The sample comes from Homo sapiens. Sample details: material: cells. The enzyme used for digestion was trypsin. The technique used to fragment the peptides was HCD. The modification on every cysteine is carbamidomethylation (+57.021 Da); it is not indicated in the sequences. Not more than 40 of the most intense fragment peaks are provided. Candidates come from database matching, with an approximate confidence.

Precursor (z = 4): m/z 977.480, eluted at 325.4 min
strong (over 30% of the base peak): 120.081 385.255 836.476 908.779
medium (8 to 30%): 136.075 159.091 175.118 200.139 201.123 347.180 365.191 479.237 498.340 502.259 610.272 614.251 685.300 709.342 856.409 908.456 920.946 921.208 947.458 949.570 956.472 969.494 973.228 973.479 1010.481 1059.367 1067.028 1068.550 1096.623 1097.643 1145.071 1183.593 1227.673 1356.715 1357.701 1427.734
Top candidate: NLHNMVFIVDPAHETTAELMNTAEMFLSNHIPLR at M+1
Reliability: medium, 70%
Alternatives: NLHNMVFIVDPAHETTAELMN[Deamidated]TAEMFLSNHIPLR, very low, 20%
Deamidation and a 13C precursor both add about 1 Da.
Species: Homo sapiens
Neutral mass: 3905.891 Da (M+1 peak)
Peak identities for the leading candidate: [(120.081, "Imm-F"), (175.118, "y1"), (200.139, "a2"), (201.123, "internal LS"), (347.180, "b3-H2O"), (365.191, "b3"), (385.255, "y3"), (479.237, "b4"), (498.340, "y4"), (610.272, "b5"), (709.342, "b6"), (836.476, "y7"), (856.409, "b7"), (908.456, "y24+++"), (949.570, "y8"), (969.494, "b8"), (1010.481, "b18++"), (1067.028, "b19++"), (1068.550, "b9"), (1096.623, "y9"), (1145.071, "y20++"), (1183.593, "b10"), (1227.673, "y10"), (1356.715, "y11"), (1427.734, "y12")]